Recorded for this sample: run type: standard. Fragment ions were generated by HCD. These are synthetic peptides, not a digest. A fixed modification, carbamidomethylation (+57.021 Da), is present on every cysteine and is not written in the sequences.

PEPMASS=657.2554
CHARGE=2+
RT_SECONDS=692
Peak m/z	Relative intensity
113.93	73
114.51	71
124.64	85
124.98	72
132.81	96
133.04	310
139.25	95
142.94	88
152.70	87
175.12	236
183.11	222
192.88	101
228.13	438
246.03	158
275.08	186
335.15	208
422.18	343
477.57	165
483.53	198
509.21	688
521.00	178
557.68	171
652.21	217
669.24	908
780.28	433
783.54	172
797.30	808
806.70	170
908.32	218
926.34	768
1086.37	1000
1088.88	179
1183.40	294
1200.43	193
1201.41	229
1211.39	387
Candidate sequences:
#1 INCEQCSSCR (99%)
Chemical formula: C47H80N18O20S3; Monoisotopic mass: 1312.4958 Da; Intensity explained: 71%; Bonds covered: 9 of 9; Measured neutral mass: 1312.496 Da
Peak annotations:
imm(C(cam))	133.04
y1	175.12
b2	228.13
internal NC	275.08
y2	335.15
y3	422.18
y4	509.21
y5-17	652.21
y5	669.24
y6-17	780.28
y6	797.30
y7-18	908.32
y7	926.34
y8	1086.37
y9-17	1183.40
y9	1200.43